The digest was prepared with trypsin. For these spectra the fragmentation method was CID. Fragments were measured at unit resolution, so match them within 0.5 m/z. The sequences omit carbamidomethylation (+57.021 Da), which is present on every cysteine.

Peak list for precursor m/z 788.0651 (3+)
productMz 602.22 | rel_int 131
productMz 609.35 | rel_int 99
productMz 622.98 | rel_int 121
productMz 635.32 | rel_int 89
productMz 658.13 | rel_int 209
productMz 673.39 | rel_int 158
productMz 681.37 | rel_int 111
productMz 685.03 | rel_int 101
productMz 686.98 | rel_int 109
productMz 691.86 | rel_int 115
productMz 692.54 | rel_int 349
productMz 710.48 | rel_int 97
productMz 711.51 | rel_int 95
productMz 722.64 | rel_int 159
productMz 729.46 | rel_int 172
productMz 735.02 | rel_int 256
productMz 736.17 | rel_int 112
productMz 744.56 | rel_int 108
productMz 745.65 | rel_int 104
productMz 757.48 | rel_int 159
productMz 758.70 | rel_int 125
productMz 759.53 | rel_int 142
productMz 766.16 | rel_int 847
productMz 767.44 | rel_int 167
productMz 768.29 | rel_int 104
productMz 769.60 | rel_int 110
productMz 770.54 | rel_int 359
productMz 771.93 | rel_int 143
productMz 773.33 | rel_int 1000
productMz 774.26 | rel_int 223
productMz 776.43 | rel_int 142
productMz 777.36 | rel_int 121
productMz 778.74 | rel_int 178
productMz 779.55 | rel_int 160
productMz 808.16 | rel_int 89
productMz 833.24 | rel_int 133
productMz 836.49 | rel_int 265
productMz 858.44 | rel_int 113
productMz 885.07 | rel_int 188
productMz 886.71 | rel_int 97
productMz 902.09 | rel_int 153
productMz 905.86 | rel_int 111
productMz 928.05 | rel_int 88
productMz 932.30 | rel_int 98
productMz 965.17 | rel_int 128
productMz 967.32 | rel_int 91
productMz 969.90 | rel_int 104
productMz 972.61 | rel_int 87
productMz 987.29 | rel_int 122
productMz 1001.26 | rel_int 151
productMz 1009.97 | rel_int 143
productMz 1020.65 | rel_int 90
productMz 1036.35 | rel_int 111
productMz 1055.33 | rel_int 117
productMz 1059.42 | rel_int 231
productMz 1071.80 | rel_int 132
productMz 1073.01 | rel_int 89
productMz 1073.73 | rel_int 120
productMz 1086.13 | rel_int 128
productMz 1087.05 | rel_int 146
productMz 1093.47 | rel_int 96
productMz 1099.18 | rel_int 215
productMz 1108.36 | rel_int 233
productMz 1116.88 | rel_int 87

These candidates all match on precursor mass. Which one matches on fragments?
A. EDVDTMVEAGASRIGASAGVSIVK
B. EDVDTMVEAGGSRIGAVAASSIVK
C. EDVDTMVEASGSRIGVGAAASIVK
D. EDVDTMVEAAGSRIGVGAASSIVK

A
b and y ions matched: 15 for A, 11 for B, 10 for C and 12 for D.

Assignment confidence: 0.98
Marked peaks:
| m/z | ion |
|---|---|
| 622.98 | y13^2 |
| 673.39 | y7 |
| 681.37 | b13^2 |
| 686.98 | y15^2 |
| 722.64 | y16^2 |
| 766.16 | b15^2 |
| 836.49 | y18^2 or b17-H2O^2 |
| 902.09 | y19^2 |